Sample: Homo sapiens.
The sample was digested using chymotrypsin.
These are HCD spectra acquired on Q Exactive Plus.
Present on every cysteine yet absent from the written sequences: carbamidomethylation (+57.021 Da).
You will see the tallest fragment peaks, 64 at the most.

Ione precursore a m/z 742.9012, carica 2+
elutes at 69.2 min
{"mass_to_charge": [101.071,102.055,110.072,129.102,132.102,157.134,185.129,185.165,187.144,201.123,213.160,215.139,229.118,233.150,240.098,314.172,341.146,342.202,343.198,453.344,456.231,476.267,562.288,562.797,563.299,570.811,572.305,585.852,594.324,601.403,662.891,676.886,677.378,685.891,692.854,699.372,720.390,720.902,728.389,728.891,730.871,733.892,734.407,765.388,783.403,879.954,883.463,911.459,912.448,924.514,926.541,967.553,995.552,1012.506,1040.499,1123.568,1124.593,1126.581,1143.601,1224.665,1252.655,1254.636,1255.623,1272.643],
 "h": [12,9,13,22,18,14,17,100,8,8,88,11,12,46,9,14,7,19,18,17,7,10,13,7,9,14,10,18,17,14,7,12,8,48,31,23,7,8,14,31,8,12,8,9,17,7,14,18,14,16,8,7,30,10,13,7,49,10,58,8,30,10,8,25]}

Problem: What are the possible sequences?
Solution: IVEPSRELAEQTL, very strong

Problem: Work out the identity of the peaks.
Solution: 101.071 = imm(Q), 102.055 = imm(E), 132.102 = y_1, 157.134 = int. LA-CO, 185.129 = int. LA, 185.165 = a_2, 201.123 = int. VE-CO, 213.160 = b_2, 215.139 = y_2-H2O, 229.118 = int. VE, 233.150 = y_2, 314.172 = int. ELA, 342.202 = b_3, 343.198 = y_3-H2O, 562.797 = b_10 2+, 563.299 = y_10-H2O 2+, 572.305 = y_10 2+, 733.892 = parent-H2O 2+, 924.514 = b_8, 967.553 = a_9, 995.552 = b_9, 1124.593 = b_10, 1126.581 = y_10-NH3, 1143.601 = y_10, 1224.665 = a_11, 1252.655 = b_11, 1254.636 = y_11-H2O, 1255.623 = y_11-NH3, 1272.643 = y_11

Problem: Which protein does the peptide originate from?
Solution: ATP-dependent RNA helicase DDX1 (DDX1, Q92499), residues 291 to 303.

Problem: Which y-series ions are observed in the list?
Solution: y1, y2, y10 and y11.